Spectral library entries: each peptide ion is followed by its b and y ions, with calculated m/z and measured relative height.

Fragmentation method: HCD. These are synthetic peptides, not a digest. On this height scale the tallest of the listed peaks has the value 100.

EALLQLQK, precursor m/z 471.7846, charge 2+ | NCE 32
147.113: 32 (y1)
201.087: 37 (b2)
258.661: 1 (y4++)
275.171: 29 (y2)
314.171: 9 (b3)
315.203: 7 (y5++)
371.745: 3 (y6++)
388.255: 60 (y3)
427.255: 1 (b4)
516.314: 78 (y4)
555.314: 1 (b5)
629.398: 100 (y5)
742.482: 44 (y6)
813.519: 7 (y7)

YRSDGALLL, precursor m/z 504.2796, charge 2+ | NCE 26
132.102: 13 (y1)
245.186: 17 (y2)
325.648: 1 (b6++)
382.190: 6 (b7++)
407.204: 1 (b3)
438.732: 3 (b8++)
522.231: 2 (b4)
579.252: 1 (b5)
650.289: 18 (b6)
763.373: 100 (b7)
876.457: 32 (b8)

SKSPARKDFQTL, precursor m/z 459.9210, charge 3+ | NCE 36
132.102: 67 (y1)
216.134: 100 (b2)
233.150: 52 (y2)
303.166: 36 (b3)
314.182: 3 (b6++)
400.219: 6 (b4)
435.743: 10 (b8++)
471.256: 3 (b5)
509.277: 5 (b9++)
538.298: 7 (y9++)
573.307: 28 (b10++)
581.814: 17 (y10++)
627.357: 4 (b6)
755.452: 2 (b7)
870.479: 7 (b8)
1075.589: 2 (y9)

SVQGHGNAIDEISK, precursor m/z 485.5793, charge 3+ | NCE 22
147.113: 7 (y1)
187.108: 26 (b2)
234.145: 2 (y2)
315.166: 2 (b3)
372.188: 8 (b4)
376.178: 3 (b8++)
432.720: 5 (b9++)
542.275: 7 (y10++)
566.268: 5 (b6)
570.786: 22 (y11++)
591.298: 17 (y5)
634.815: 100 (y12++)
684.349: 4 (y13++)
704.383: 2 (y6)
751.348: 7 (b8)

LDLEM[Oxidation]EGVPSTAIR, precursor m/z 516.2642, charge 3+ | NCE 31
175.119: 20 (y1)
229.118: 19 (b2)
288.203: 9 (y2)
322.690: 16 (y6++)
342.202: 7 (b3)
359.240: 15 (y3)
460.288: 5 (y4)
471.245: 12 (b4)
547.320: 17 (y5)
618.280: 20 (b5)
644.373: 100 (y6)
747.323: 11 (b6)
804.344: 48 (b7)
903.413: 8 (b8)

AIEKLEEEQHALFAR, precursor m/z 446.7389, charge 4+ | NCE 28
175.119: 10 (y1)
185.128: 23 (b2)
246.156: 7 (y2)
357.706: 19 (y6++)
393.224: 24 (y3)
421.735: 3 (y7++)
486.257: 11 (y8++)
490.928: 34 (y12+++)
506.309: 36 (y4)
533.942: 71 (y13+++)
550.778: 29 (y9++)
571.637: 45 (y14+++)
577.346: 45 (y5)
604.301: 5 (b10++)
615.299: 48 (y10++)
671.841: 100 (y11++)
714.405: 16 (y6)
735.889: 22 (y12++)
800.410: 9 (y13++)
842.463: 3 (y7)
1100.548: 3 (y9)

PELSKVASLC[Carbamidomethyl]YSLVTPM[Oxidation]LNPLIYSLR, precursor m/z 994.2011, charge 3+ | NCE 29
175.119: 10 (y1)
227.103: 18 (b2)
288.203: 4 (y2)
340.187: 16 (b3)
375.235: 11 (y3)
427.219: 7 (b4)
431.263: 4 (y7++)
538.298: 28 (y4)
543.287: 6 (b10++)
555.314: 13 (b5)
618.344: 4 (y10++)
624.818: 6 (b11++)
651.382: 10 (y5)
654.382: 14 (b6)
666.871: 100 (y11++)
668.334: 29 (b12++)
717.395: 30 (y12++)
724.876: 13 (b13++)
725.419: 19 (b7)
764.466: 4 (y6)
774.411: 6 (b14++)
812.451: 9 (b8)
824.934: 13 (b15++)
861.519: 59 (y7)
925.535: 15 (b9)
975.562: 32 (y8)
1085.566: 10 (b10)
1088.646: 13 (y9)
1235.682: 6 (y10)
1248.629: 8 (b11)
1332.734: 95 (y11)
1335.661: 9 (b12)
1433.782: 41 (y12)
1448.745: 11 (b13)
1532.850: 11 (y13)
1547.814: 11 (b14)
1648.861: 9 (b15)

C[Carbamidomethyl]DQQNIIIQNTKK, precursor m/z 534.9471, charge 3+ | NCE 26
147.113: 6 (y1)
275.208: 3 (y2)
276.065: 12 (b2)
309.682: 3 (y5++)
366.224: 18 (y6++)
376.255: 3 (y3)
404.123: 9 (b3)
422.766: 19 (y7++)
479.308: 5 (y8++)
490.298: 12 (y4)
532.182: 12 (b4)
536.330: 12 (y9++)
600.359: 18 (y10++)
618.357: 32 (y5)
646.225: 61 (b5)
664.388: 25 (y11++)
721.902: 20 (y12++)
731.441: 100 (y6)
759.309: 51 (b6)
844.525: 66 (y7)
872.393: 10 (b7)
957.609: 3 (y8)
985.477: 1 (b8)
1071.652: 1 (y9)

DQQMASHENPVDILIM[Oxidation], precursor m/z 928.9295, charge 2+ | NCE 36
166.053: 100 (y1)
244.093: 44 (b2)
279.137: 55 (y2)
372.151: 31 (b3)
392.221: 5 (y3)
503.192: 10 (b4)
521.206: 11 (b9++)
569.733: 6 (b10++)
574.229: 5 (b5)
619.267: 3 (b11++)
661.261: 4 (b6)
676.780: 6 (b12++)
798.320: 10 (b7)
927.362: 13 (b8)

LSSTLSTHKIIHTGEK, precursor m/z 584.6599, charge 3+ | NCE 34
147.113: 34 (y1)
201.123: 36 (b2)
276.155: 7 (y2)
286.145: 4 (y5++)
333.177: 22 (y3)
434.225: 38 (y4)
531.806: 11 (y9++)
571.283: 37 (y5)
582.330: 17 (y10++)
625.846: 37 (y11++)
682.388: 32 (y12++)
684.367: 25 (y6)
732.912: 28 (y13++)
776.428: 84 (y14++)
797.452: 34 (y7)
819.944: 100 (y15++)
925.547: 23 (y8)
955.521: 5 (b9)
1062.605: 15 (y9)
1068.605: 7 (b10)
1163.653: 10 (y10)
1250.685: 11 (y11)
1363.769: 5 (y12)

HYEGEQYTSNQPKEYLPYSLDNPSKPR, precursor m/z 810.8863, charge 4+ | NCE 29
175.119: 6 (y1)
272.172: 35 (y2)
292.679: 39 (y5++)
301.130: 64 (b2)
349.701: 33 (y6++)
407.214: 17 (y7++)
430.172: 12 (b3)
454.183: 4 (b7++)
463.756: 19 (y8++)
487.299: 14 (y4)
504.707: 10 (b8++)
507.272: 24 (y9++)
564.581: 6 (b14+++)
584.352: 100 (y5)
616.236: 17 (b5)
635.335: 10 (y16+++)
637.330: 61 (y11++)
669.273: 10 (b11++)
698.394: 53 (y6)
744.295: 30 (b6)
813.421: 80 (y7)
839.925: 6 (y14++)
846.368: 34 (b14++)
907.358: 25 (b7)
926.505: 19 (y8)
927.900: 56 (b15++)
937.791: 16 (y24+++)
952.499: 33 (y16++)
980.805: 17 (y25+++)
984.442: 84 (b16++)
1008.406: 13 (b8)
1013.537: 33 (y9)
1035.160: 12 (y26+++)
1095.438: 9 (b9)
1114.500: 11 (b18++)
1117.066: 9 (y19++)
1158.016: 11 (b19++)
1167.590: 9 (y20++)
1176.601: 11 (y10)
1209.481: 9 (b10)
1273.654: 37 (y11)
1337.539: 44 (b11)

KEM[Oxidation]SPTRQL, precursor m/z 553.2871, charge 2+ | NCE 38
258.145: 15 (b2)
405.180: 16 (b3)
423.711: 13 (b7++)
614.362: 100 (y5)
701.394: 93 (y6)
848.429: 75 (y7)
977.472: 67 (y8)